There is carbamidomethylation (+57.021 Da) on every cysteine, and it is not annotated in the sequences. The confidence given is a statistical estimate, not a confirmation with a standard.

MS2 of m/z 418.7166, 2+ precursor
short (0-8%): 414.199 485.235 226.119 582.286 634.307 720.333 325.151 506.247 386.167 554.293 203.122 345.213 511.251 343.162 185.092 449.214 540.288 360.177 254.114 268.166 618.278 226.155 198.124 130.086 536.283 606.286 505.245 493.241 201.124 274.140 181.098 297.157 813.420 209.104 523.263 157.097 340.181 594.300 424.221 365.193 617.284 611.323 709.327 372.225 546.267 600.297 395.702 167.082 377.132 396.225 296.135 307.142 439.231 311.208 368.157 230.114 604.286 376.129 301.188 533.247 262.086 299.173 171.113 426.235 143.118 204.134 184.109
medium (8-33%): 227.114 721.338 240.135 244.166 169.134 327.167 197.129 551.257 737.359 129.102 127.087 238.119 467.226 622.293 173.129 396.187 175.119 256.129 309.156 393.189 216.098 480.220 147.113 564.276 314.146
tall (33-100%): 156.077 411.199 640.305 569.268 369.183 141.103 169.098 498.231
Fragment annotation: 156.077 -> y1 | 411.199 -> y4 | 640.305 -> y7 | 569.268 -> y6 | 369.183 -> y8²⁺ | 141.103 -> internal-PA-CO | 169.098 -> internal-PA | 498.231 -> y5 | 227.114 -> y2 | 240.135 -> internal-PAA | 169.134 -> a2 | 327.167 -> internal-PAAS | 197.129 -> b2 | 551.257 -> y6-H2O | 737.359 -> y8 | 238.119 -> internal-ASP-H2O | 622.293 -> y7-H2O | 256.129 -> internal-ASP | 393.189 -> y4-H2O | 480.220 -> y5-H2O | 314.146 -> y3 | 511.251 -> internal-PAASPS | 343.162 -> internal-ASPS | 185.092 -> internal-SP | 360.177 -> y8-H2O²⁺ | 268.166 -> b3 | 209.104 -> y2-H2O | 157.097 -> internal-SP-CO | 424.221 -> internal-PAASP | 167.082 -> internal-SP-H2O | 296.135 -> y3-H2O | 230.114 -> internal-AAS | 426.235 -> b5
ID: VPAASPSAH
Posterior probability: 99%
Other contenders: none
Modified residues: none; Molecular formula: C36H57N11O12; Precursor mass error: -0.2 ppm; Matched intensity: 69%; Backbone bonds with an ion: 8 of 8; Organism: Homo sapiens; Precursor neutral mass: 835.419 Da; Residues the ladder does not order: none

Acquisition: Organism: Homo sapiens. Fragment ions were generated by HCD.